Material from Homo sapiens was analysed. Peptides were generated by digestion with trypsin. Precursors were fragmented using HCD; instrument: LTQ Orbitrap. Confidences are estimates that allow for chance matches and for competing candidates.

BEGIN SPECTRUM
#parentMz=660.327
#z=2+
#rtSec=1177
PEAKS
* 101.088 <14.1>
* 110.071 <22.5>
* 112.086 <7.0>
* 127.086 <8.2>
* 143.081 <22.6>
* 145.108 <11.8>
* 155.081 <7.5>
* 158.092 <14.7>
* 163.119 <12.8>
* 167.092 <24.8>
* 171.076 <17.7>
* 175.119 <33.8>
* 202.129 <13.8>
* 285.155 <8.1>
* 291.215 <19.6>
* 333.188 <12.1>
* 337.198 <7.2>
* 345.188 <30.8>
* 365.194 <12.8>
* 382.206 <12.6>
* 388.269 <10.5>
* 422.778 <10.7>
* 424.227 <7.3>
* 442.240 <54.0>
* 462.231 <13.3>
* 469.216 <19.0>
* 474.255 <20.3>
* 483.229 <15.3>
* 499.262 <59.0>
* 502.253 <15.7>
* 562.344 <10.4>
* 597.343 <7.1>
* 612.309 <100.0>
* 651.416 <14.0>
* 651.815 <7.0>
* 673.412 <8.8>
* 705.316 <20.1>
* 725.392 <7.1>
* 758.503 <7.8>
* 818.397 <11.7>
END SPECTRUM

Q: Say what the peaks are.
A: imm(H) 110.071, imm(R-17) 112.086, intact tag 145.108, y_1-17 158.092, y_1 175.119, b_1 202.129, y_3 333.188, a_2 337.198, b_2 365.194, y_4 462.231, a_3 474.255, b_3 502.253, precursor-17^2 651.815, y_6 705.316, y_7 818.397

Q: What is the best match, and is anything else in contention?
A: [+144.1021]-GYHLNEEGTR (99%)

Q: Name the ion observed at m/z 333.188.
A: m/z 333.188 is labelled y_3, which refers to the last 3 residues (GTR), charge 1+.

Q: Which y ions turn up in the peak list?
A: y1, y3, y4, y6 and y7.